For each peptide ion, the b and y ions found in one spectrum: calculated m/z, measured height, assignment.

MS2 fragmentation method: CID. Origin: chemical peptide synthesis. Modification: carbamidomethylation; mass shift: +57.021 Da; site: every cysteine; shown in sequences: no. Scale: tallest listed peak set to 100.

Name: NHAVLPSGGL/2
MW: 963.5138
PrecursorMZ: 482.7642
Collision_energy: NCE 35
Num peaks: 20
189.123 5 y2+
246.145 4 y3+
252.109 2 b2+
268.153 1 b5++
323.146 5 b3+
333.177 3 y4+
388.706 2 b8++
417.217 75 b9++
422.215 37 b4+
425.743 31 y9++
430.230 100 y5+
535.299 91 b5+
543.314 34 y6+
632.352 3 b6+
642.382 1 y7+
713.419 1 y8+
719.383 12 b7+
776.405 11 b8+
833.426 33 b9+
850.478 3 y9+

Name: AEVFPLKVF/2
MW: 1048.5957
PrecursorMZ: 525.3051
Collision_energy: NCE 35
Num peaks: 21
166.086 12 y1+
201.087 27 b2+
265.155 9 y2+
300.155 32 b3+
302.197 4 y5++
375.731 2 y6++
393.231 6 b7++
393.250 6 y3+
425.265 13 y7++
442.766 6 b8++
447.224 35 b4+
489.787 1 y8++
506.334 2 y4+
544.277 1 b5+
603.386 100 y5+
657.361 5 b6+
750.455 56 y6+
785.456 13 b7+
849.523 28 y7+
884.524 40 b8+
978.566 1 y8+

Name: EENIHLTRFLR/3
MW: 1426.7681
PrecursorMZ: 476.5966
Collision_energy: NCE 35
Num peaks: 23
175.119 3 y1+
218.139 1 y3++
259.092 8 b2+
288.203 2 y2+
296.190 5 y4++
346.714 54 y5++
368.685 1 b6++
373.135 3 b3+
403.256 86 y6++
435.271 8 y3+
486.219 1 b4+
497.259 2 b8++
528.327 29 y8++
570.793 1 b9++
585.349 100 y9++
591.373 1 y4+
623.278 3 b5+
627.336 2 b10++
649.870 5 y10++
692.420 1 y5+
736.362 2 b6+
805.504 1 y6+
837.410 1 b7+

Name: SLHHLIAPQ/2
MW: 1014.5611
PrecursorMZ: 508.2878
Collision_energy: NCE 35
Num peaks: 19
147.076 3 y1+
201.123 1 b2+
244.129 70 y2+
315.166 58 y3+
338.182 1 b3+
351.208 1 b6++
386.727 1 b7++
408.230 5 y7++
428.250 1 y4+
435.253 11 b8++
464.772 1 y8++
475.241 2 b4+
541.334 1 y5+
588.325 7 b5+
678.393 1 y6+
701.409 86 b6+
772.446 100 b7+
815.452 2 y7+
869.499 2 b8+

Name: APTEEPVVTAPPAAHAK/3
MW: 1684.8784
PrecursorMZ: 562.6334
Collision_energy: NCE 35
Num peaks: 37
169.097 1 b2+
178.108 1 y3++
213.627 1 y4++
218.150 1 y2+
249.145 1 y5++
270.145 1 b3+
297.672 2 y6++
346.198 61 y7++
355.209 1 y3+
381.716 6 y8++
399.187 1 b4+
426.246 1 y4+
432.240 6 y9++
481.775 4 y10++
497.283 1 y5+
528.230 2 b5+
531.309 1 y11++
579.835 2 y12++
594.336 17 y6+
625.283 1 b6+
644.356 2 y13++
691.389 100 y7+
708.878 2 y14++
724.351 13 b7+
734.875 1 b15++
759.402 8 y15++
762.426 6 y8+
807.928 1 y16++
823.420 13 b8+
863.473 7 y9+
924.467 7 b9+
962.542 1 y10+
995.504 15 b10+
1061.610 1 y11+
1092.557 1 b11+
1158.663 1 y12+
1331.684 1 b14+

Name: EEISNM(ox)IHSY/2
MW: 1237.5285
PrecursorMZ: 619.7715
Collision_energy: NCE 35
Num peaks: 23
182.081 1 y1+
259.092 11 b2+
269.113 8 y2+
333.649 1 y5++
372.177 5 b3+
406.172 45 y3+
434.187 20 y7++
459.209 2 b4+
485.719 1 b8++
490.729 64 y8++
519.256 35 y4+
529.235 7 b9++
555.250 9 y9++
573.251 1 b5+
666.292 38 y5+
720.287 3 b6+
780.334 34 y6+
833.371 5 b7+
867.367 100 y7+
970.430 2 b8+
980.451 20 y8+
1057.462 1 b9+
1109.493 1 y9+

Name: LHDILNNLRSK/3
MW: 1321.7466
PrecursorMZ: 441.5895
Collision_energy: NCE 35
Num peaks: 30
147.113 1 y1+
234.145 8 y2+
240.134 1 b4++
251.150 22 b2+
252.169 3 y4++
296.676 1 b5++
309.190 1 y5++
353.698 1 b6++
366.177 6 b3+
366.212 6 y6++
390.246 5 y3+
410.719 2 b7++
422.754 7 y7++
467.261 2 b8++
479.261 17 b4+
479.296 17 y8++
503.330 4 y4+
536.809 100 y9++
545.312 2 b9++
588.828 3 b10++
592.345 4 b5+
605.339 15 y10++
617.373 3 y5+
706.388 1 b6+
731.416 3 y6+
820.431 1 b7+
844.500 1 y7+
933.515 1 b8+
957.584 1 y8+
1072.611 1 y9+

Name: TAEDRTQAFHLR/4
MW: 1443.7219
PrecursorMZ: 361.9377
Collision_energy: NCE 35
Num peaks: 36
142.425 1 y3+++
144.605 1 y2++
173.092 6 b2+
175.119 1 y1+
191.448 1 y4+++
213.135 1 y3++
215.127 1 y5+++
286.669 1 y4++
287.135 1 b5++
288.203 2 y2+
302.135 1 b3+
322.187 1 y5++
337.659 1 b6++
343.530 4 y8+++
381.872 10 y9+++
386.516 1 b10+++
401.688 1 b7++
417.162 1 b4+
424.211 1 b11+++
424.886 100 y10+++
425.262 100 y3+
437.207 1 b8++
448.565 55 y11+++
514.791 1 y8++
572.305 2 y9++
572.330 2 y4+
573.263 1 b5+
579.270 1 b10++
635.812 1 b11++
636.826 1 y10++
643.367 1 y5+
674.310 1 b6+
771.426 1 y6+
802.369 1 b7+
873.406 1 b8+
1020.474 1 b9+

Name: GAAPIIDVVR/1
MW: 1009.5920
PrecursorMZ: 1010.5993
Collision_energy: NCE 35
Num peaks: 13
297.156 2 b4+
373.256 100 y3+
410.240 14 b5+
488.283 15 y4+
523.324 13 b6+
601.367 7 y5+
638.351 9 b7+
714.451 2 y6+
737.419 26 b8+
811.504 62 y7+
836.488 13 b9+
882.541 35 y8+
953.578 7 y9+

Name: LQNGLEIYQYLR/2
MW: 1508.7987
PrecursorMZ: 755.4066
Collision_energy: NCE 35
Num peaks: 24
242.150 15 b2+
288.203 9 y2+
356.193 7 b3+
413.214 5 b4+
428.240 1 y6++
451.266 32 y3+
526.298 13 b5+
549.303 1 y8++
579.325 41 y4+
634.835 5 y10++
655.341 14 b6+
698.865 14 y11++
742.388 90 y5+
768.425 11 b7+
855.472 69 y6+
931.488 10 b8+
984.515 100 y7+
1059.547 11 b9+
1097.599 15 y8+
1154.620 28 y9+
1222.610 6 b10+
1268.663 89 y10+
1335.694 8 b11+
1396.722 1 y11+

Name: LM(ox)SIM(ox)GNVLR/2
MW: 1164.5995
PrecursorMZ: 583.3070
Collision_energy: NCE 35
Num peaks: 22
175.119 3 y1+
261.127 23 b2+
279.672 1 y5++
288.203 11 y2+
348.159 8 b3+
353.189 2 y6++
387.271 7 y3+
409.731 1 y7++
453.247 3 y8++
461.243 7 b4+
501.314 3 y4+
526.765 20 y9++
558.336 25 y5+
608.278 4 b5+
665.300 1 b6+
705.371 42 y6+
779.343 3 b7+
818.455 14 y7+
878.411 7 b8+
905.487 100 y8+
991.495 5 b9+
1052.523 1 y9+